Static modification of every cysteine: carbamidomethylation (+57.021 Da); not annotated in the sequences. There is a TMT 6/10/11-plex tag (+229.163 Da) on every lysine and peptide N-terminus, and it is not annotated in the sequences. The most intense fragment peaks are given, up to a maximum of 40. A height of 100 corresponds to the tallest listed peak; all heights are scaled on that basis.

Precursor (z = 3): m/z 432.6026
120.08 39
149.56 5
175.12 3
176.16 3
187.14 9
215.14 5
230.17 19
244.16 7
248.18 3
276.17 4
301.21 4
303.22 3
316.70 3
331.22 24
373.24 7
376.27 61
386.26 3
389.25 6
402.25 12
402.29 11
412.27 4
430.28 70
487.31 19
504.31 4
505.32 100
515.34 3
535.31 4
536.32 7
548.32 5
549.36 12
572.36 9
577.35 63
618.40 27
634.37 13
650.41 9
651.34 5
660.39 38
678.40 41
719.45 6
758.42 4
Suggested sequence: TVFTLEK
Probability: 0.85
Alternatives: TVFTIEK 0.10
Formula: C55[13C]8H104N10[15N]2O16
Calculated monoisotopic mass: 1294.7902 Da
Precursor error: -3.3 ppm
Matched intensity: 84%
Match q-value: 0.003
Residues the ladder does not order: none
Peaks accounted for for the leading candidate: 120.08 (imm F), 187.14 (int TL-CO), 215.14 (int TL), 230.17 (cleaved tag), 244.16 (y2-H2O^2+), 303.22 (a1), 331.22 (b1), 376.27 (y1), 402.29 (a2), 412.27 (b2-H2O), 430.28 (b2), 487.31 (y2-H2O), 505.32 (y2), 549.36 (a3), 577.35 (b3), 618.40 (y3), 650.41 (a4), 660.39 (b4-H2O), 678.40 (b4), 719.45 (y4)

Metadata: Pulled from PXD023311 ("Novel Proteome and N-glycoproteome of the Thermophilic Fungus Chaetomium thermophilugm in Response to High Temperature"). The sample originates from Thermochaetoides thermophila. The proteins had been digested by trypsin. Acquisition: HCD on Q Exactive Plus.